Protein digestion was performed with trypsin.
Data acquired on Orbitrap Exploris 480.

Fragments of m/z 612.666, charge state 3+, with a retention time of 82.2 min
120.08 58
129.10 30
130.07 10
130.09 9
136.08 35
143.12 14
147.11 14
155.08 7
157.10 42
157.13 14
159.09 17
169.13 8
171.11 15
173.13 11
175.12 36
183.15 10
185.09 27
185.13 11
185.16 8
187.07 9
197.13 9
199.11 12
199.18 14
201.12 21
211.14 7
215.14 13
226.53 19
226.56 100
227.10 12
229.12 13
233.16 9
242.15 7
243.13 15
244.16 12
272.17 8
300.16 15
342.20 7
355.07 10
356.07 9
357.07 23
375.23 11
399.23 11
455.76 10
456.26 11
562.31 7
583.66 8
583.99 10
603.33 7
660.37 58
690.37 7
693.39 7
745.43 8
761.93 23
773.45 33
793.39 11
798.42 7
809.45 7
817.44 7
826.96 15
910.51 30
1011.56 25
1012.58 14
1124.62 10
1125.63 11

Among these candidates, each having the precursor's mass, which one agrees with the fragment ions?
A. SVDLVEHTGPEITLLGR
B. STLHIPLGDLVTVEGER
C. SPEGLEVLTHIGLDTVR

Option C. The b and y ions that match come to 1 for A, 1 for B and 9 for C.

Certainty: secure, 99%
Interpreted peaks:
a2+	157.10
y1+	175.12
b2+	185.09
int EGL	300.16
int LEV	342.20
y3+	375.23
y8++	455.76
y8++ M+1	456.26
y16+++	583.66
y16+++ M+1	583.99
y6+	660.37
y14++	761.93
y7+	773.45
y8+	910.51
y9+	1011.56